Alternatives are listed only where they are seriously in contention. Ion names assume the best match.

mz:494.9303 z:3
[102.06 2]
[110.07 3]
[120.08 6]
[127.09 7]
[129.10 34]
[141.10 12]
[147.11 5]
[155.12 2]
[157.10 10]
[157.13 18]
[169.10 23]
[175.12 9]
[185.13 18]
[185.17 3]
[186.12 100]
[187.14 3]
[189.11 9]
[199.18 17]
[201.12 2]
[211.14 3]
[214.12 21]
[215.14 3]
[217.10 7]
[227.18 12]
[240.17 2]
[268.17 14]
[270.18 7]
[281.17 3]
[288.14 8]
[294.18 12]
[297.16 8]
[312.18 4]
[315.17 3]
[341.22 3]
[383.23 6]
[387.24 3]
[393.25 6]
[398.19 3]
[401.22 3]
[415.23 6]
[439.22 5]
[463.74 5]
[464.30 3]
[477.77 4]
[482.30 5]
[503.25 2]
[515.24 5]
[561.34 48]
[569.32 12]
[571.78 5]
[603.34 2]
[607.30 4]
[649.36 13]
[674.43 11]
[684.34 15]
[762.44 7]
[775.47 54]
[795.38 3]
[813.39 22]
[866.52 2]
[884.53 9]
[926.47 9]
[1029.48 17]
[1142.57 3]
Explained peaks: y1 175.12 | y2 312.18 | y5 569.32 | y6 684.34 | y7 813.39 | y8 926.47 | y8(2+) 463.74 | y9 1029.48 | y9(2+) 515.24 | y10 1142.57 | y10(2+) 571.78 | y11(2+) 607.30 | b2 157.10 | b3 270.18 | b4 341.22 | y7-18 795.38 | y7-18(2+) 398.19 | a2 129.10 | internal ALC 288.14 | internal IALC 401.22 | E immonium 102.06 | H immonium 110.07
Best match: GVIALCIEDGSIHR (near certain, 99%)
Chemical formula: C63H107N19O20S | Monoisotopic mass: 1481.7660 Da | Bond coverage: 10 of 13 | Species: Homo sapiens | Measured neutral mass: 1481.769 Da | Order taken from the database: G1-V2, G10-I12

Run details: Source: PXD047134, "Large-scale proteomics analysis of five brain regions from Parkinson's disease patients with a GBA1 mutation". The sample under study is from Homo sapiens. Experimental condition: material: brain tissue; clinical group: idiopathic Parkinson's disease. Digestion of the proteins employed trypsin. Fragmentation by HCD; spectra measured on Q Exactive HF.